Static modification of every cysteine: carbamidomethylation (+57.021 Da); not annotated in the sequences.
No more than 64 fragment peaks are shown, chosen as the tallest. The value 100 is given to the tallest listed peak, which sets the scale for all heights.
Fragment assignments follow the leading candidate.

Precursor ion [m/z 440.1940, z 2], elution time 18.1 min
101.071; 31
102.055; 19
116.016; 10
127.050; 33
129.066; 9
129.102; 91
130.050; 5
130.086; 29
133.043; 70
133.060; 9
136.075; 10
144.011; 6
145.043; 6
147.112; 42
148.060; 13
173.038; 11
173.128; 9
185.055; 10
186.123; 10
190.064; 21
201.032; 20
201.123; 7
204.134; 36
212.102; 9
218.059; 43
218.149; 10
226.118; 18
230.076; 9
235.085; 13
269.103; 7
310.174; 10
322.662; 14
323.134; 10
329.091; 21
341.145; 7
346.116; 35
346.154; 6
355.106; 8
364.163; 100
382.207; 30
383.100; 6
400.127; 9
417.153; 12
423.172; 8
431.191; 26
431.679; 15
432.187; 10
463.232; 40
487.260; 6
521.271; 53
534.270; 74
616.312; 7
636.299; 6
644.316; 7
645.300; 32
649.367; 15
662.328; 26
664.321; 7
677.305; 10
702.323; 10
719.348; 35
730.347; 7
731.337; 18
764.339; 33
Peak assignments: y1 +K = 147.11; y2 +G = 204.13; y3 +C = 364.16; y4 +V = 463.23; y5 +A = 534.27; y6 +Q = 662.33; y7 +G = 719.35; b2 +CG = 218.06; b3 +Q = 346.12; b4 +A = 417.15; y1-H2O = 129.10; y1-NH3 = 130.09; y2-H2O = 186.12; y3-H2O = 346.15; y6-NH3 = 645.30; y7-NH3 = 702.32; b3-NH3 = 329.09; b4-NH3 = 400.13; a1 = 133.04; a2 = 190.06; parent-H2O(2+) = 431.19; parent-NH3(2+) = 431.68; imm(Q) = 101.07
Best hit: CGQAVCGK (prob. 0.99)
Mods: only the fixed ones | Chemical formula: C33H58N12O12S2 | Calculated mass: 878.3739 Da | Error: -0.5 ppm | Explained intensity: 61% | Source protein: WD repeat and FYVE domain-containing protein 1 (WDFY1, Q8IWB7) | Protein's organism: Homo sapiens | Neutral mass: 878.373 Da

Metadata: The sample analysed here came from Homo sapiens. Experimental condition: material: primary fallopian tube epithelial cells. The proteins underwent trypsin digestion. Precursor fragmentation: HCD.